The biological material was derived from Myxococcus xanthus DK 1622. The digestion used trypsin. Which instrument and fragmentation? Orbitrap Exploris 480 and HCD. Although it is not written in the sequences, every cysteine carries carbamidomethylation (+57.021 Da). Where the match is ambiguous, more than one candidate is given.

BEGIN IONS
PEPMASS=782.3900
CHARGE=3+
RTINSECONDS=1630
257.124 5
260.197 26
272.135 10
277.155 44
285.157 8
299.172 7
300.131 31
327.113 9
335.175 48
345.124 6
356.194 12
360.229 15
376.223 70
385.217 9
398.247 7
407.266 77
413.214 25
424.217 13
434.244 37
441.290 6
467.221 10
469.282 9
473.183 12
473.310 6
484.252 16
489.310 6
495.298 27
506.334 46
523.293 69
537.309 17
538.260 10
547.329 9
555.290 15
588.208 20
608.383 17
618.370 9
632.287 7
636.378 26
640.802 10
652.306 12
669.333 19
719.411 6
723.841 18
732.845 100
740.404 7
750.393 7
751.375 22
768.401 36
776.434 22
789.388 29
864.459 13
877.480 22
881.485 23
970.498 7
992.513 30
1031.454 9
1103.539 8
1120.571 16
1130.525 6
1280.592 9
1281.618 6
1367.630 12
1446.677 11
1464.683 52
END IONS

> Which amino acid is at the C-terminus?
Lysine [K].

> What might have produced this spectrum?
NANIAAGGVLPSCQDTGTAIVMGK (confident)

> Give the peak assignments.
{"y3": 335.175, "y4": 434.244, "y5": 547.329, "y6": 618.370, "y7": 719.411, "y8": 776.434, "y9": 877.480, "y10": 992.513, "y11": 1120.571, "y12": 1280.592, "y12 2+": 640.802, "y13": 1367.630, "y14": 1464.683, "y14 2+": 732.845, "y15 2+": 789.388, "b3": 300.131, "b4": 413.214, "b5": 484.252, "b6": 555.290, "b8": 669.333, "b9": 768.401, "b10": 881.485, "y11-NH3": 1103.539, "y12-NH3 2+": 632.287, "y14-H2O": 1446.677, "y14-H2O 2+": 723.841, "b5-NH3": 467.221, "b6-NH3": 538.260, "b8-NH3": 652.306, "b9-H2O": 750.393, "b9-NH3": 751.375, "b10-NH3": 864.459, "a3": 272.135, "a4": 385.217, "a9": 740.404, "internal AAGG": 257.124, "internal AGGV": 285.157, "internal ANI": 299.172, "internal PSC-H2O": 327.113, "internal PSC": 345.124, "internal PSCQ": 473.183, "internal PSCQD": 588.208}

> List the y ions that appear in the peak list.
y3, y4, y5, y6, y7, y8, y9, y10, y11, y12, y13, y14 and y15.

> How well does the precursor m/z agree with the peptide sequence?
Theoretical m/z 782.3911; mass error -1.4 ppm.

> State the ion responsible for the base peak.
The peak at m/z 732.845 is y14 2+: the last 14 residues (PSCQDTGTAIVMGK), charge 2+.

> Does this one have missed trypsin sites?
No, none.